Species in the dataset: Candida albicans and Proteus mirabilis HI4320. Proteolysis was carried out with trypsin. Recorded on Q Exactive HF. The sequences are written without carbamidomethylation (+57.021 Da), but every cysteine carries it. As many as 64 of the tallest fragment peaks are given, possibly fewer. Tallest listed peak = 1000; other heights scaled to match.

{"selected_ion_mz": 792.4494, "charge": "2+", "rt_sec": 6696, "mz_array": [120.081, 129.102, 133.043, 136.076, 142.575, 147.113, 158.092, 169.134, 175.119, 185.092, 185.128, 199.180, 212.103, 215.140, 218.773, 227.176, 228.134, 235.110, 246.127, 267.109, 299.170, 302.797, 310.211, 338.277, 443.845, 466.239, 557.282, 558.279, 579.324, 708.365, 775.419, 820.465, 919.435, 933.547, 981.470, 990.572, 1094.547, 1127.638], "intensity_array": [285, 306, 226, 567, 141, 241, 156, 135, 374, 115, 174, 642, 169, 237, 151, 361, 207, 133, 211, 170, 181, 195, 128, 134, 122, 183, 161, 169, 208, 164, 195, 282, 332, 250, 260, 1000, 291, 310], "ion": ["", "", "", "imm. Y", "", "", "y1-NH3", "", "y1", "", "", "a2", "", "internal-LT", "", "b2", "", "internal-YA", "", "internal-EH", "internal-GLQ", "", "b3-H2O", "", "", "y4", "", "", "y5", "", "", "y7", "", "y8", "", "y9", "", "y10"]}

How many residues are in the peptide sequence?
Peptide length = 14 residues.

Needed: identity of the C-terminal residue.
Residue: arginine (R).

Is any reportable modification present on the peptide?
No modification to report.

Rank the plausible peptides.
{"LLTEHGLQLLGYAR": "99%"}

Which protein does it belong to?
LysR-family transcriptional regulator (hexA, B4EZD2, Proteus mirabilis), residues 66 to 79.

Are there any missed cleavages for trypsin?
No missed sites.

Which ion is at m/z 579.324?
The identity of the m/z 579.324 peak is y5: the last 5 residues (LGYAR), charge 1+.

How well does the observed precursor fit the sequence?
We calculate m/z 792.4488, so the error is +0.7 ppm.